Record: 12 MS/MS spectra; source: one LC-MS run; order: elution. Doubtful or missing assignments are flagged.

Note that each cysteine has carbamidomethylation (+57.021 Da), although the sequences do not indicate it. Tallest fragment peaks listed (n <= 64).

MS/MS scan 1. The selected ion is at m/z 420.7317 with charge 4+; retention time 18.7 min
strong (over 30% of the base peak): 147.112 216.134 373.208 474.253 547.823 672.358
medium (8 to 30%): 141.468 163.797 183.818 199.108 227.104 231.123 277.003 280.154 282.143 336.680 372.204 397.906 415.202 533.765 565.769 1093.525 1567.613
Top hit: LKHSQAQSKPTTPEK, good
Explained intensity: 57%; Backbone bonds with an ion: 4 of 14; Protein: Brefeldin A-inhibited guanine nucleotide-exchange protein 2 (ARFGEF2, Q9Y6D5); Neutral mass: 1678.898 Da
Annotated peaks:
| m/z | ion |
|---|---|
| 373.208 | y3 |
| 672.358 | y6 |
| 147.112 | y1 |
| 216.134 | int SK |
| 474.253 | y4 |
| 227.104 | int PE |
| 336.680 | y6 2+ |
| 199.108 | int PT |

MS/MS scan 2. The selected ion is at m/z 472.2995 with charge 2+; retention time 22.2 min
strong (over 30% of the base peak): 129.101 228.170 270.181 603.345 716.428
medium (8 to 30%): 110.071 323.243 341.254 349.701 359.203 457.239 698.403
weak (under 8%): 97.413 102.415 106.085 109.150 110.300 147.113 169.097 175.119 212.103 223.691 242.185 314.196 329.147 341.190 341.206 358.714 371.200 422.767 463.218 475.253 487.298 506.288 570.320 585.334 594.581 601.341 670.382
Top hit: VKLPSGSKK, good
Explained intensity: 72%; Backbone bonds with an ion: 5 of 8; Neutral mass: 942.584 Da
Annotated peaks:
| m/z | ion |
|---|---|
| 603.345 | y6 |
| 129.101 | y1-H2O |
| 716.428 | y7 |
| 228.170 | b2 |
| 341.254 | b3 |
| 457.239 | int PSGSK |
| 323.243 | b3-H2O |
| 585.334 | y6-H2O |
| 422.767 | y8 2+ |
| 147.113 | y1 |
| 358.714 | y7 2+ |
| 329.147 | int PSGS |
| 506.288 | y5 |
| 242.185 | int KL |

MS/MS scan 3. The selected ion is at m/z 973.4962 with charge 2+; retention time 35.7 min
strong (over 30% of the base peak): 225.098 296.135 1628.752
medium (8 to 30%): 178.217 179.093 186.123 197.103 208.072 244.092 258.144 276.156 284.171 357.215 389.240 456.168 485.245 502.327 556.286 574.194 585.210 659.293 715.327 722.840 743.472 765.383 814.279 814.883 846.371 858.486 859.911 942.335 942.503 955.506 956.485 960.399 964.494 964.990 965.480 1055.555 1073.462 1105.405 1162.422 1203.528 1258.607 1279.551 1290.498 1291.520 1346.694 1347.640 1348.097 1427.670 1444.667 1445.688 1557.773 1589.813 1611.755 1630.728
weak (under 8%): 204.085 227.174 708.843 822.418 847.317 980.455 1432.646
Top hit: KVENEDMNKDQILLEK, firm
Explained intensity: 28%; Backbone bonds with an ion: 11 of 15; Protein: Septin-2 (SEPTIN2, Q15019); Neutral mass: 1944.978 Da
Annotated peaks:
| m/z | ion |
|---|---|
| 502.327 | y4 |
| 389.240 | y3 |
| 258.144 | y2-H2O |
| 964.990 | precursor-NH3 2+ |
| 276.156 | y2 |
| 960.399 | b8 |
| 715.327 | b6 |
| 1203.528 | b10 |
| 859.911 | y14 2+ |
| 846.371 | b7 |
| 858.486 | y7 |
| 1557.773 | b13 |
| 743.472 | y6 |
| 1427.670 | b12-NH3 |
| 722.840 | b12 2+ |
| 1589.813 | y13 |
| 964.494 | precursor-H2O 2+ |
| 1346.694 | y11 |
| 357.215 | b3 |
| 1444.667 | b12 |
Another precursor seems to contribute: SHACENDQYGKPGGCSDICLLANSHK/3 at m/z 973.42, with b2 225.098, y2 284.171, b3 296.135, b4 456.168, y4 485.245, y5 556.286, b5 585.210, b7 814.279, b8 942.335, b9 1105.405, b10 1162.422, y15 1628.752

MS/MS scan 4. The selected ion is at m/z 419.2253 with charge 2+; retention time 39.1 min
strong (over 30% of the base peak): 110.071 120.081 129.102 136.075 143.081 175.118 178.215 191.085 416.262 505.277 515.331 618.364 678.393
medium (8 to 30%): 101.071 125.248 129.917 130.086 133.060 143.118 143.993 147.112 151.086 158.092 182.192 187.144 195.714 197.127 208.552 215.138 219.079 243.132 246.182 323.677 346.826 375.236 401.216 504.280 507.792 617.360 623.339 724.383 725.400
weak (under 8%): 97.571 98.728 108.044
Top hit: no reliable match
Neutral mass: 836.436 Da

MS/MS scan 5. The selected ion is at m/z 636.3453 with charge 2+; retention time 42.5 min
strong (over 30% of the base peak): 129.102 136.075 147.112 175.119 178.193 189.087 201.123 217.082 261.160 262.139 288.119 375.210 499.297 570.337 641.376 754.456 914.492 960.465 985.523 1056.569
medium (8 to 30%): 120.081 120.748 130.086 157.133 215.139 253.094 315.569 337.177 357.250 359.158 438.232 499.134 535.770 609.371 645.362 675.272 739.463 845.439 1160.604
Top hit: no peptide assigned
Neutral mass: 1270.676 Da

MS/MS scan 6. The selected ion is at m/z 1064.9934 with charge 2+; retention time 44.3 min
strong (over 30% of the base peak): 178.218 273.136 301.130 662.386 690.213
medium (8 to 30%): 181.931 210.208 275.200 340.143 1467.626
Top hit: HYSPEDEPSPEAQPIAAYK, tentative
Neutral mass: 2127.972 Da
Annotated peaks:
| m/z | ion |
|---|---|
| 301.130 | b2 |
| 273.136 | a2 |
| 662.386 | y6 |
| 1467.626 | b13 |

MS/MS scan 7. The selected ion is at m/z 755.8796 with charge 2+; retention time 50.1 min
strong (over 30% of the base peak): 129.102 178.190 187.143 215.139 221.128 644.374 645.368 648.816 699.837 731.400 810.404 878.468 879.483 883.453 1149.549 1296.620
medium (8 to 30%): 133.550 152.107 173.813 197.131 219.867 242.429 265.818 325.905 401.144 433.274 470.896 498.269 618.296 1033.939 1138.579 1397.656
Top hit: unknown
Neutral mass: 1509.745 Da

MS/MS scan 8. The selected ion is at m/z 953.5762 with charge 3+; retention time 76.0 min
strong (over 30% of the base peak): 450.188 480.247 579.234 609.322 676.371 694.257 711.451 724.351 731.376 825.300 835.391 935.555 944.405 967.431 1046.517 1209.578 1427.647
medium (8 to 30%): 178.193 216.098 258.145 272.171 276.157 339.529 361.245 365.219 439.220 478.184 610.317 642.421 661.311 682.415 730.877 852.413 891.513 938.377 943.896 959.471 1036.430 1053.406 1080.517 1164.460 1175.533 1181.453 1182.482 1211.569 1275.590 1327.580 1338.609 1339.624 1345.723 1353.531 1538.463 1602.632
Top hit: none found
Neutral mass: 2857.707 Da

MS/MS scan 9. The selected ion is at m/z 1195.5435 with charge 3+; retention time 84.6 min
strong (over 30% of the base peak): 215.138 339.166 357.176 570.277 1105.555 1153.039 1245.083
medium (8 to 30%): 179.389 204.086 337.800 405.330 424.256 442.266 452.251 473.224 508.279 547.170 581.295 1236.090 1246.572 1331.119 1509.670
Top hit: none found
Neutral mass: 3583.609 Da

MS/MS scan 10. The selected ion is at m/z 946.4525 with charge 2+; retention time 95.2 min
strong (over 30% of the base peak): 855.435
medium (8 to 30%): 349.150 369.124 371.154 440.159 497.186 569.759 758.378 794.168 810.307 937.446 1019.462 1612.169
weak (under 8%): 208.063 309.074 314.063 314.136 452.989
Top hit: unidentified
Neutral mass: 1890.890 Da

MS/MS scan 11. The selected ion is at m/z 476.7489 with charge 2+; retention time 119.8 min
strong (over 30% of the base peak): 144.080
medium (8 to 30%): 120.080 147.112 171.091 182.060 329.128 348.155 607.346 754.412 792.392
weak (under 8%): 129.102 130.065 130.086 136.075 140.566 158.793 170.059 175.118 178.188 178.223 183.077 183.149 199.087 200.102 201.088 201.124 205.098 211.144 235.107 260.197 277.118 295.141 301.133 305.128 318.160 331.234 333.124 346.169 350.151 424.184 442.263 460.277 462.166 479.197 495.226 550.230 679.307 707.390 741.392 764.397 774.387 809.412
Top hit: (-17.03)-QLMHEALK, fair
Neutral mass: 951.483 Da
Annotated peaks:
| m/z | ion |
|---|---|
| 147.112 | y1 |
| 260.197 | y2 |
| 331.234 | y3 |
| 460.277 | y4 |
| 129.102 | y1-H2O |
| 130.086 | y1-NH3 |
| 442.263 | y4-H2O |

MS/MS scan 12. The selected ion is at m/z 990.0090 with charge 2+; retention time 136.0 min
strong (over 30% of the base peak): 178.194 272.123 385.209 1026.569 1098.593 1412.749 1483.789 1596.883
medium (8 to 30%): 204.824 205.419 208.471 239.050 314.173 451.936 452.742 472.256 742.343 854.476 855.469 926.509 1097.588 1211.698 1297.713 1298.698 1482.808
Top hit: unassigned
Neutral mass: 1978.003 Da

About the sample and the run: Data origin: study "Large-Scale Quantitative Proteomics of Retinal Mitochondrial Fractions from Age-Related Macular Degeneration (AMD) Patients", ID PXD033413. The analysed material came from Homo sapiens. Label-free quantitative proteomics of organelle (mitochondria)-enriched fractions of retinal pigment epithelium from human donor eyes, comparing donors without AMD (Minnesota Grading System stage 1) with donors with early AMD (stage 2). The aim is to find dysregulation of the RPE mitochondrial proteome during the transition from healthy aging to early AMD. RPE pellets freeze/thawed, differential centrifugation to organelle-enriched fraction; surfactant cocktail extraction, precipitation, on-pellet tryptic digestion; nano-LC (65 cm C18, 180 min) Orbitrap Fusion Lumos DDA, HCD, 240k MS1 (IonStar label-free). Recorded for this sample: material: retinal pigment epithelium, organelle-enriched fraction; clinical group: no AMD (Minnesota Grading System stage 1). Digestion enzyme: trypsin. The spectra were recorded on Orbitrap Fusion Lumos.